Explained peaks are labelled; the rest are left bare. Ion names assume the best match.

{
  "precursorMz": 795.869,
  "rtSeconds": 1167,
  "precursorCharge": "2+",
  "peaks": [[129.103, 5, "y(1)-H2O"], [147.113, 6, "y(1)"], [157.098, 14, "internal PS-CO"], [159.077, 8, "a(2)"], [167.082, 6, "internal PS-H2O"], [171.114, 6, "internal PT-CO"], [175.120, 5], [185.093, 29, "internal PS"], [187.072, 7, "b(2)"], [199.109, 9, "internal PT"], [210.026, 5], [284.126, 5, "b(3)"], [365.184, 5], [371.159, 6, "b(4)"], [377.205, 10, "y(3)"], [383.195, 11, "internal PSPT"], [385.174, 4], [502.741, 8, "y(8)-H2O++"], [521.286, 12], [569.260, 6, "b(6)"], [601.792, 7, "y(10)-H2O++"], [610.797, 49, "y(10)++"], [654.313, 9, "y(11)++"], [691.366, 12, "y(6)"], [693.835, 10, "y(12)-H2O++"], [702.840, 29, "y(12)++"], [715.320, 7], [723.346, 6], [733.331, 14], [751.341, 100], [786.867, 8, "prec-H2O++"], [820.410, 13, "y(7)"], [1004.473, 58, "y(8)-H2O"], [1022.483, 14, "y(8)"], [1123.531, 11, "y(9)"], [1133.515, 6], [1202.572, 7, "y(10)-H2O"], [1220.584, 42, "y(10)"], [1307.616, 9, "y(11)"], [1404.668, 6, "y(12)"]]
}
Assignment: GEPSPTW[Oxidation]ESNITEK, probability 90%
Chemical formula: C68H103N17O27 | Cleavages seen: 9 of 13 | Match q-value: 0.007 | Protein: Histone-lysine N-methyltransferase SETD5 (SETD5, Q9C0A6) | Residues: 1195-1208 | Neutral mass: 1589.723 Da | Residues whose order the peaks leave open: G1-E2, S9-I11, T12-E13

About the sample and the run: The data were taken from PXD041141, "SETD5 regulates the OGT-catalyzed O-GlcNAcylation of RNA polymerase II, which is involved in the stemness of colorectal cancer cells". Taxonomy: Homo sapiens. Recorded for this sample: strain: HEK293T; material: cells, anti-FLAG immunoprecipitate (SETD5 gel band); genotype: Flag-SETD5 and OGT overexpression; treatment: Thiamet-G (OGA inhibitor); extract: anti-FLAG immunoprecipitation, in-gel tryptic digest. Cleaved with trypsin. Setup: Orbitrap Fusion Lumos, HCD.